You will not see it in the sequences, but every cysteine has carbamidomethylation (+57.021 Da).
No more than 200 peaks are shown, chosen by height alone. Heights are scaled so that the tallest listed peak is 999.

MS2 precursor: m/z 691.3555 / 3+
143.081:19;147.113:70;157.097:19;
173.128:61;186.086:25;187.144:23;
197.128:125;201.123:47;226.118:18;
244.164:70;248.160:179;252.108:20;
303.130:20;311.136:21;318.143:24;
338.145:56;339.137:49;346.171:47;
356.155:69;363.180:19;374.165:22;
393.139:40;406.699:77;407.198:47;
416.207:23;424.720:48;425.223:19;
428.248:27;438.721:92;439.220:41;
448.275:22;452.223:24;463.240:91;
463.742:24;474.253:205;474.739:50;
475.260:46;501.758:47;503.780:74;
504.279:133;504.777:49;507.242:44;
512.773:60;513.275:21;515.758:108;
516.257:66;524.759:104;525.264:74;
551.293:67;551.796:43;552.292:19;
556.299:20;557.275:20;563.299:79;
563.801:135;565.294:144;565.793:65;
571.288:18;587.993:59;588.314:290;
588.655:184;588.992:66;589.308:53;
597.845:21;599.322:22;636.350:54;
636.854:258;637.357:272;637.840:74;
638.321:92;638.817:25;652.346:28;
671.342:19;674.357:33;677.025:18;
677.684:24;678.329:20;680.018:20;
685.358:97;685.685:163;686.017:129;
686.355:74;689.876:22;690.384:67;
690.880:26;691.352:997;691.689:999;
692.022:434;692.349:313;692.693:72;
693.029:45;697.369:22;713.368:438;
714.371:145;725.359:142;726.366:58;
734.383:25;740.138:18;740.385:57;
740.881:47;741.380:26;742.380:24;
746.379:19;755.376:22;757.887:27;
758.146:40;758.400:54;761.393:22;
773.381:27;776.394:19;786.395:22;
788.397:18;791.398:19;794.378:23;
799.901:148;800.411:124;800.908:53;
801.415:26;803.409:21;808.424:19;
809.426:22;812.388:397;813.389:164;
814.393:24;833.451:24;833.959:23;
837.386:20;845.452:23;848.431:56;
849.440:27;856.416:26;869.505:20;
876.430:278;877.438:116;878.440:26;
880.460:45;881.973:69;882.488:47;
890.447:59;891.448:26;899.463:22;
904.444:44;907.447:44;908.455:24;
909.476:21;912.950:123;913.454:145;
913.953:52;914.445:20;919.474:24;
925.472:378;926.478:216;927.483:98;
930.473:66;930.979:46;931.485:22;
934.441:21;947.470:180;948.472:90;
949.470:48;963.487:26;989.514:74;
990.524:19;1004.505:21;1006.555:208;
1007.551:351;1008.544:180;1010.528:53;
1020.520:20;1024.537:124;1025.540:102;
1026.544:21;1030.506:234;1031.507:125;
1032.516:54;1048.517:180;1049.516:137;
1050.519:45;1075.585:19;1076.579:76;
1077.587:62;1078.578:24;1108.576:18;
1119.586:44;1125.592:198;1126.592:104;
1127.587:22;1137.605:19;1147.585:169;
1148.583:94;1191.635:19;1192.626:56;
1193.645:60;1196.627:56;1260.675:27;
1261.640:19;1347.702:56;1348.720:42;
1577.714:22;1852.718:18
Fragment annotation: 147.113: y1; 248.160: y2; 474.253: y4; 725.359: y6; 363.180: y6(2+); 812.388: y7; 406.699: y7(2+); 925.472: y8; 463.240: y8(2+); 1024.537: y9; 512.773: y9(2+); 1125.592: y10; 563.299: y10(2+); 1196.627: y11; 157.097: b1; 599.322: b6; 713.368: b7; 876.430: b8; 438.721: b8(2+); 947.470: b9; 1048.517: b10; 524.759: b10(2+); 1147.585: b11; 1260.675: b12; 1347.702: b13; 674.357: b13(2+); 799.901: b15(2+); 848.431: b16(2+); 912.950: b17(2+); 794.378: y7-18; 671.342: y12-18(2+); 1030.506: b10-18; 515.758: b10-18(2+); 565.294: b11-18(2+); 791.398: b15-17(2+); 904.444: b17-17(2+); 919.474: a9; 1020.520: a10; 1119.586: a11; 685.358: parent-18(3+); 685.685: parent-17(3+); 691.352: parent(3+); 173.128: internal-TV-28; 201.123: internal-TV; 252.108: internal-HN; 452.223: internal-ISHN; 407.198: y7(2+) iso1; 439.220: b8(2+) iso1; 463.742: y8(2+) iso1; 475.260: y4 iso1; 513.275: y9(2+) iso1; 516.257: b10-18(2+) iso1; 525.264: b10(2+) iso1; 565.793: b11-18(2+) iso1; 686.017: parent-17(3+) iso1; 686.355: parent-17(3+) iso2; 691.689: parent(3+) iso1; 692.022: parent(3+) iso2; 714.371: b7 iso1; 726.366: y6 iso1; 813.389: y7 iso1; 814.393: y7 iso2; 877.438: b8 iso1; 878.440: b8 iso2; 913.454: b17(2+) iso1; 913.953: b17(2+) iso2; 926.478: y8 iso1; 927.483: y8 iso2; 948.472: b9 iso1; 949.470: b9 iso2; 1025.540: y9 iso1; 1026.544: y9 iso2; 1031.507: b10-18 iso1; 1032.516: b10-18 iso2; 1049.516: b10 iso1; 1050.519: b10 iso2; 1126.592: y10 iso1; 1127.587: y10 iso2; 1148.583: b11 iso1
First choice: (carb)-LARASGNYATVISHNPETK
Confidence in the match: very strong
Modified residues: carbamylation on the N-terminus; Calculated mass: 2071.0447 Da; Mass error: +0.0 ppm; Bonds covered: 13 of 18; Source protein: Large ribosomal subunit protein uL2 (RPL8, P62917); Stretches of unproven order: A2-G6, H14-N15

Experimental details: The sample derives from Homo sapiens. Conditions of this sample: strain: NB4; material: cells; medium: RPMI-1640; method: label-free nanoLC-MS/MS, Q Exactive, Top10 HCD. enzyme=trypsin. MS2 fragmentation method: HCD.